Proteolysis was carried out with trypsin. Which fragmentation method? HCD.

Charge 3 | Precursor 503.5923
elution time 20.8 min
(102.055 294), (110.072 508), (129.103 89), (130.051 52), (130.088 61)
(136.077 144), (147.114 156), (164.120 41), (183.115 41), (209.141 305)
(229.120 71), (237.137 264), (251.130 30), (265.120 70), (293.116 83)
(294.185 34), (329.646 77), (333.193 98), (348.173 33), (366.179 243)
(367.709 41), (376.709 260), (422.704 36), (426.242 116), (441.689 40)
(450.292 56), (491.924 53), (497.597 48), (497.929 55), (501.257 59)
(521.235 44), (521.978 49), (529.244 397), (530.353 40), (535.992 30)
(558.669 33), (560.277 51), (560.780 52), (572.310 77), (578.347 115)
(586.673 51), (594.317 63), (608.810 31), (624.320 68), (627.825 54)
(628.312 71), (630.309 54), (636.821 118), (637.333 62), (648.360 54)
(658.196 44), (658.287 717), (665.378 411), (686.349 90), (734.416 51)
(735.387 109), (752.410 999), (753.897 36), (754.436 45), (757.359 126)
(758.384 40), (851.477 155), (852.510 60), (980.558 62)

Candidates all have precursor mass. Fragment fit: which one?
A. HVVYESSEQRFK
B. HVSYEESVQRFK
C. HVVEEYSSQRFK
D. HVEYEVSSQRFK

Candidate D.

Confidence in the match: fairly high
Fragment ions:
m/z 147.114: y1
m/z 294.185: y2
m/z 450.292: y3
m/z 578.347: y4
m/z 665.378: y5
m/z 333.193: y5++
m/z 752.410: y6
m/z 376.709: y6++
m/z 851.477: y7
m/z 426.242: y7++
m/z 636.821: y10++
m/z 686.349: y11++
m/z 237.137: b2
m/z 366.179: b3
m/z 529.244: b4
m/z 658.287: b5
m/z 329.646: b5++
m/z 757.359: b6
m/z 422.704: b7++
m/z 129.103: y1-H2O
m/z 130.088: y1-NH3
m/z 648.360: y5-NH3
m/z 735.387: y6-NH3
m/z 367.709: y6-H2O++
m/z 628.312: y10-NH3++
m/z 348.173: b3-H2O
m/z 521.235: b9-H2O++
m/z 209.141: a2
m/z 229.120: internal VE
m/z 265.120: internal EY-CO
m/z 293.116: internal EY
m/z 102.055: imm. E
m/z 110.072: imm. H
m/z 136.077: imm. Y